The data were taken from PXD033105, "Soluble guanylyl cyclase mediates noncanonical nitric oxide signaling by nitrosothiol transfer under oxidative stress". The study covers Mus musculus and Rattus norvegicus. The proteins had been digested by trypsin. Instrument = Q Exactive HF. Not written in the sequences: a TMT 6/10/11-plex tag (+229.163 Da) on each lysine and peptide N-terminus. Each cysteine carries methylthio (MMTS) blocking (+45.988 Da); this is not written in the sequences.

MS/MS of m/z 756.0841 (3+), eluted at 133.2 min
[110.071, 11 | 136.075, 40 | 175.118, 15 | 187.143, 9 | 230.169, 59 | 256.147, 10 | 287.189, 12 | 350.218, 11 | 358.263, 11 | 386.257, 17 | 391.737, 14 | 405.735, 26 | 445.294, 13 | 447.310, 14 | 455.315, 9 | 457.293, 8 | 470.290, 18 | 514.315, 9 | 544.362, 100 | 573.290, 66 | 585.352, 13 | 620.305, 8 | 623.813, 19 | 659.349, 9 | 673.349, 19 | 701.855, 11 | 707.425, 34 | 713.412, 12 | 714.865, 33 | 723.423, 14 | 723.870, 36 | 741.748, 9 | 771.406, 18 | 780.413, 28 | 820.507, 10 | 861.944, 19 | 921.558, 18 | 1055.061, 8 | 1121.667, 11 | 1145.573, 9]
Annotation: {"y(2)+ +KA": 447.310, "y(3)+ +P": 544.362, "y(4)+ +Y": 707.425, "y(5)+ +L": 820.507, "y(6)+ +T": 921.558, "y(8)+ +TV": 1121.667, "b(5)++": 405.735, "b(8)+ +GYD": 1145.573, "b(8)++": 573.290, "b(9)++ +T": 623.813, "b(10)++ +V": 673.349, "b(11)++ +T": 723.870, "b(12)++ +L": 780.413, "b(13)++ +Y": 861.944, "b(2)-NH3+": 470.290, "b(11)-H2O++": 714.865, "b(12)-H2O++": 771.406, "int(PK)": 455.315, "imm Y": 136.075, "cleaved tag": 230.169}
Candidate: TRPPEGYDTVTLYPKA, probability 99%
Calculated mass: 2265.2411 Da | Share of listed intensity explained: 73% | Observed mass: 2265.230 Da | Residues whose order the peaks leave open: T1-E5, G6-D8, K15-A16